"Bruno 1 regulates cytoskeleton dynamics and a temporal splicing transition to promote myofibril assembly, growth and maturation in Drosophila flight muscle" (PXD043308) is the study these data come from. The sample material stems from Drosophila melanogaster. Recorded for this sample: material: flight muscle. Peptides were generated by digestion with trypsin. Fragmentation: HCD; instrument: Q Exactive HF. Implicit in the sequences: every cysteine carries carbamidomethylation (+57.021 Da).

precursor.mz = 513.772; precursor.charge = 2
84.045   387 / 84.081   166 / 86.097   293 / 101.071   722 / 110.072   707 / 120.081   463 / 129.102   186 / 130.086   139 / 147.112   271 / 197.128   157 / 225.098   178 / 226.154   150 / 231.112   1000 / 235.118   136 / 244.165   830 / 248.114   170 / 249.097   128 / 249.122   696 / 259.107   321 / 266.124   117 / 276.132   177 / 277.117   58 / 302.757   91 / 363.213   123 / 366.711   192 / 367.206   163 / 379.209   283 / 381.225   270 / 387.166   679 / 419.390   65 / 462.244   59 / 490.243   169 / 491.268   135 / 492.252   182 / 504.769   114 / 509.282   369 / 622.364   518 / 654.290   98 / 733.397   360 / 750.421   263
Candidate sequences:
* EFQIQHPK (99%)
Explained intensity: 80%
Cleavages seen: 6 of 7
Protein: Small ribosomal subunit protein mS39 (Ptcd3, A1Z9A8)
Taxon: Drosophila melanogaster
Annotated peaks: 84.045 = imm E-H2O; 84.081 = imm K-NH3; 86.097 = imm L/I; 101.071 = imm Q; 110.072 = imm H; 120.081 = imm F; 129.102 = y1-H2O; 130.086 = y1-NH3; 147.112 = y1; 226.154 = y2-H2O; 235.118 = internal HP; 244.165 = y2; 249.122 = a2; 259.107 = b2-H2O; 266.124 = internal QH; 276.132 = internal FQ; 277.117 = b2; 363.213 = y3-H2O; 367.206 = y6-NH3 2+; 379.209 = internal IQH; 381.225 = y3; 387.166 = b3-H2O; 491.268 = y4-H2O; 492.252 = y4-NH3; 504.769 = prec-H2O 2+; 509.282 = y4; 622.364 = y5; 733.397 = y6-NH3; 750.421 = y6